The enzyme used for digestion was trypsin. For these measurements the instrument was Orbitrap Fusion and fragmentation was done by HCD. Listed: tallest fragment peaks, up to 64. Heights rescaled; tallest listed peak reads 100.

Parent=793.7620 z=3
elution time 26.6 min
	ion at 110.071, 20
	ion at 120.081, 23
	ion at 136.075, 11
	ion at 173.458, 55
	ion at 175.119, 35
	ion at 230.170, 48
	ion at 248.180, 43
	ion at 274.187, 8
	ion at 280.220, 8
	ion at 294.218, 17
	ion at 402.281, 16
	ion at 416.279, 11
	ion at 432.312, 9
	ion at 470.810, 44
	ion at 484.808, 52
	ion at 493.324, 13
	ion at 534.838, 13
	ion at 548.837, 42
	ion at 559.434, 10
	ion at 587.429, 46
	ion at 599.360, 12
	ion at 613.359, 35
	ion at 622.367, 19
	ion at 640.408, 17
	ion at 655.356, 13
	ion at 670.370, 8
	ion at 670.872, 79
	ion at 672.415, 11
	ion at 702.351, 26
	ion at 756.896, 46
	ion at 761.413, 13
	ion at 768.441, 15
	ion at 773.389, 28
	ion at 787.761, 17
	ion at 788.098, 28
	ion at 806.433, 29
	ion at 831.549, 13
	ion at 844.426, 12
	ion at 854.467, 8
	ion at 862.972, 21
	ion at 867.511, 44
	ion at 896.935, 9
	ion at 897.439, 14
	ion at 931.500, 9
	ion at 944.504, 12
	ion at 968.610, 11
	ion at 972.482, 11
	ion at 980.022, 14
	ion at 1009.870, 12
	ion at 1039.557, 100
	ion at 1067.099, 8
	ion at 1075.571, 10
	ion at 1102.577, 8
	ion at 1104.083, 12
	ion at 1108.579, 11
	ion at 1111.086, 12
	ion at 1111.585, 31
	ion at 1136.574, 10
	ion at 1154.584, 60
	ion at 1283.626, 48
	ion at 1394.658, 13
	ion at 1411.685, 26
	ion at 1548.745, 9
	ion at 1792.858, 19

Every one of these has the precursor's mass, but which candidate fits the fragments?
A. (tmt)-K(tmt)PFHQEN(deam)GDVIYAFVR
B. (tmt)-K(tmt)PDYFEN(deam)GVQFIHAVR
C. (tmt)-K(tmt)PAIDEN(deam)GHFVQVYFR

A. b and y ion matches: 26 for A, 6 for B and 5 for C.

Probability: 90%
Fragment annotation: 110.071 (imm(H)); 120.081 (imm(F)); 136.075 (imm(Y)); 175.119 (y1); 230.170 (intact tag); 274.187 (y2); 294.218 (b1^2); 416.279 (b3^2); 484.808 (b4^2); 548.837 (b5^2); 559.434 (a1); 587.429 (b1); 613.359 (b6^2); 655.356 (y5); 670.872 (b7^2); 756.896 (b9^2); 768.441 (y6); 787.761 (prec-H2O^3); 788.098 (prec-NH3^3); 806.433 (b10^2); 831.549 (b3); 854.467 (b11-NH3^2); 862.972 (b11^2); 867.511 (y7); 896.935 (y15^2); 897.439 (y15^2+i); 944.504 (b12^2); 968.610 (b4); 980.022 (b13^2); 1039.557 (y9); 1136.574 (y10-H2O); 1154.584 (y10); 1283.626 (y11); 1394.658 (y12-NH3); 1411.685 (y12); 1548.745 (y13); 1792.858 (y15)